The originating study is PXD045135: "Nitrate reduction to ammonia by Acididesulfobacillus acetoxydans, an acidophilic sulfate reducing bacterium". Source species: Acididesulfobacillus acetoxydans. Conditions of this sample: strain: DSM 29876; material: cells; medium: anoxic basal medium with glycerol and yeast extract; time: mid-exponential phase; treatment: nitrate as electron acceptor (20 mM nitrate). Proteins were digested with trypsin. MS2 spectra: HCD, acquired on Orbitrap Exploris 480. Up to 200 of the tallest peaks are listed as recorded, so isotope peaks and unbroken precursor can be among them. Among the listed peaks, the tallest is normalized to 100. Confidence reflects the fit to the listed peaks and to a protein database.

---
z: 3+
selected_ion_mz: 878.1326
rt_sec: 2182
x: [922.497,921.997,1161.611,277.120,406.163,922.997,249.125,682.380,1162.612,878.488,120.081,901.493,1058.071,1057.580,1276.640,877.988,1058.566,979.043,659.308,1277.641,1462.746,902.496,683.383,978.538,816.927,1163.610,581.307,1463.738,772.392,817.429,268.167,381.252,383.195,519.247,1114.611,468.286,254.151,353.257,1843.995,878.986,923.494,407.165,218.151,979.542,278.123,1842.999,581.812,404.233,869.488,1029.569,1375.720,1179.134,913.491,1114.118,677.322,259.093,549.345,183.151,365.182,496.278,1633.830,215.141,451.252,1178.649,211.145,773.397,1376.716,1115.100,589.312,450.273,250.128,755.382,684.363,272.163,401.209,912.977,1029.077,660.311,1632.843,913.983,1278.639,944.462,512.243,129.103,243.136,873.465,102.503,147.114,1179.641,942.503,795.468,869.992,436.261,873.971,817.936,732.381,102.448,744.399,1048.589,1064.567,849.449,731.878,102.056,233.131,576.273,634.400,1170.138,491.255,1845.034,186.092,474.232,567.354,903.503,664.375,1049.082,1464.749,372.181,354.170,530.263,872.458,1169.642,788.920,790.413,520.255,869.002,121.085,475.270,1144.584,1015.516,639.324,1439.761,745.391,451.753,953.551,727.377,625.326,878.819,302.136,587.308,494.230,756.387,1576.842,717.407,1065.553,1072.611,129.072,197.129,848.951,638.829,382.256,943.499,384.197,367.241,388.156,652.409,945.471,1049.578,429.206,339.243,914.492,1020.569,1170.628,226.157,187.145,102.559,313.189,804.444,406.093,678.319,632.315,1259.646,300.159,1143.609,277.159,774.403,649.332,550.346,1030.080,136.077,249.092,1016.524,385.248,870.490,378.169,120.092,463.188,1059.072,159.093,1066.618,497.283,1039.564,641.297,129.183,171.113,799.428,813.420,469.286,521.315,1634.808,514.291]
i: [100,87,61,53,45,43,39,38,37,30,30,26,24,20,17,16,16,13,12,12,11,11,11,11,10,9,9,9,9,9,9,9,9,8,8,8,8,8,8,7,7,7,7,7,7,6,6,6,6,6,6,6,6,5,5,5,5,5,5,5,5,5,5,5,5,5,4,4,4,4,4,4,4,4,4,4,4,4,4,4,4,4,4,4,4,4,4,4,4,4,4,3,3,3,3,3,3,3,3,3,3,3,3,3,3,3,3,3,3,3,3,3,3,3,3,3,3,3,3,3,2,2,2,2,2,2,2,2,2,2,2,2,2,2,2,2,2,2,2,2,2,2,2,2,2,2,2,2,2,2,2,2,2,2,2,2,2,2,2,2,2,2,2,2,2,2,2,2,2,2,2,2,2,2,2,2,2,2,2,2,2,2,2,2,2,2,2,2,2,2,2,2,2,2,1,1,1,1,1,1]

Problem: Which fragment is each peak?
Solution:
* 147.114 = y1 +K
* 218.151 = y2 +A
* 404.233 = y3 +W
* 475.270 = y4 +A
* 589.312 = y5 +N
* 717.407 = y6 +K
* 804.444 = y7 +S
* 901.493 = y8 +P
* 451.252 = y8²⁺
* 1064.567 = y9 +Y
* 1161.611 = y10 +P
* 581.307 = y10²⁺
* 1276.640 = y11 +D
* 638.829 = y11²⁺
* 1375.720 = y12 +V
* 1462.746 = y13 +S
* 731.878 = y13²⁺
* 1632.843 = y15 +GL
* 816.927 = y15²⁺
* 873.465 = y16²⁺ +L
* 1842.999 = y17 +P
* 921.997 = y17²⁺
* 978.538 = y18²⁺ +I
* 1029.077 = y19²⁺ +T
* 1057.580 = y20²⁺ +G
* 1114.118 = y21²⁺ +L
* 1178.649 = y22²⁺ +E
* 277.120 = b2 +FE
* 406.163 = b3 +E
* 519.247 = b4 +L
* 576.273 = b5 +G
* 677.322 = b6 +T
* 790.413 = b7 +I
* 129.103 = y1-H2O
* 1143.609 = y10-H2O
* 1144.584 = y10-NH3
* 912.977 = y17-H2O²⁺
* 913.491 = y17-NH3²⁺
* 1020.569 = y19-NH3²⁺
* 1048.589 = y20-H2O²⁺
* 1169.642 = y22-H2O²⁺
* 388.156 = b3-H2O
* 659.308 = b6-H2O
* 772.392 = b7-H2O
* 1039.564 = b10-H2O
* 249.125 = a2
* 378.169 = a3
* 491.255 = a4
* 872.458 = p-NH3³⁺
* 171.113 = internal LG
* 183.151 = internal IP-CO
* 187.145 = internal TI-CO
* 197.129 = internal TI-H2O
* 211.145 = internal IP
* 215.141 = internal TI
* 243.136 = internal EL
* 254.151 = internal LGT-H2O
* 259.093 = internal EE
* 268.167 = internal PLG
* 272.163 = internal LGT
* 300.159 = internal ELG
* 302.136 = internal SVD
* 313.189 = internal PSK
* 354.170 = internal EEL-H2O
* 372.181 = internal EEL
* 381.252 = internal IPLG
* 385.248 = internal LGTI
* 401.209 = internal ELGT
* 468.286 = internal PLGLS
* 567.354 = internal PLGLSV
* 102.056 = imm E
* 120.081 = imm F
* 136.077 = imm Y
* 159.093 = imm W
* 121.085 = imm F isotope
* 250.128 = a2 isotope
* 278.123 = b2 isotope
* 382.256 = internal IPLG isotope
* 407.165 = b3 isotope
* 451.753 = y8²⁺ isotope
* 469.286 = internal PLGLS isotope
* 520.255 = b4 isotope
* 581.812 = y10²⁺ isotope
* 660.311 = b6-H2O isotope
* 732.381 = y13²⁺ isotope
* 773.397 = b7-H2O isotope
* 774.403 = b7-H2O 2nd isotope
* 817.429 = y15²⁺ isotope
* 817.936 = y15²⁺ 2nd isotope
* 873.971 = y16²⁺ isotope
* 902.496 = y8 isotope
* 903.503 = y8 2nd isotope
* 922.497 = y17²⁺ isotope
* 922.997 = y17²⁺ 2nd isotope
* 923.494 = y17²⁺ 3rd isotope
* 979.043 = y18²⁺ isotope
* 979.542 = y18²⁺ 2nd isotope
* 1049.082 = y20-H2O²⁺ isotope
* 1049.578 = y20-H2O²⁺ 2nd isotope
* 1114.611 = y21²⁺ isotope
* 1162.612 = y10 isotope
* 1163.610 = y10 2nd isotope
* 1170.138 = y22-H2O²⁺ isotope
* 1277.641 = y11 isotope
* 1278.639 = y11 2nd isotope
* 1376.716 = y12 isotope
* 1463.738 = y13 isotope
* 1464.749 = y13 2nd isotope
* 1843.995 = y17 isotope

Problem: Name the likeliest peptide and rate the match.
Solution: FEELGTIPLGLSVDPYPSKNAWAK
Certainty: confident

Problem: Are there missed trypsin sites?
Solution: 1 found, after K19.